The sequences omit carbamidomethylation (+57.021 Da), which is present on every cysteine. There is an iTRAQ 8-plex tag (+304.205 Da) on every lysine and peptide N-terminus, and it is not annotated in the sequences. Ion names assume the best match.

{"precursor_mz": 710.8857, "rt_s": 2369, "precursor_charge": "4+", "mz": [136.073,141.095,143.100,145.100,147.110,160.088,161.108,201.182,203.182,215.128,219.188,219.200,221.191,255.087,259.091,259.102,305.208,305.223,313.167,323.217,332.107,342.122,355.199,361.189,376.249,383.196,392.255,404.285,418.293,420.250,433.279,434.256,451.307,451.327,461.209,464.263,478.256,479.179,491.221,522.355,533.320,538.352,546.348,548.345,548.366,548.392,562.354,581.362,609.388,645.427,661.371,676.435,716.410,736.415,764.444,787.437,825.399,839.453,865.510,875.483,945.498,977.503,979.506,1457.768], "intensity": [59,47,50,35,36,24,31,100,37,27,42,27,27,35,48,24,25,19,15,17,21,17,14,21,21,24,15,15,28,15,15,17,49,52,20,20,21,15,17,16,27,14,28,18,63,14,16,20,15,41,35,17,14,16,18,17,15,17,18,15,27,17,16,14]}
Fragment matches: y1 (451.327) | y2 (548.366) | y3 (676.435) | b1 (376.249) | b2 (433.279) | b3 (546.348) | b4 (661.371) | b7-H2O (945.498) | b12-H2O (1457.768)
Peptide call: AGLDNTSVLQATDDFIAQQPK (90%)
Modifications: only the fixed ones | Error: -1.4 ppm | Measured neutral mass: 2839.514 Da

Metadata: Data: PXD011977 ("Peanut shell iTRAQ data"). Organism of origin: Arachis hypogaea. Experimental condition: run type: fraction series; material: shell; extract: high-pH reversed-phase peptide fraction; itraq channels: mixed treatment conditions. Protein digestion was performed with trypsin. The peptides were measured on TripleTOF 5600.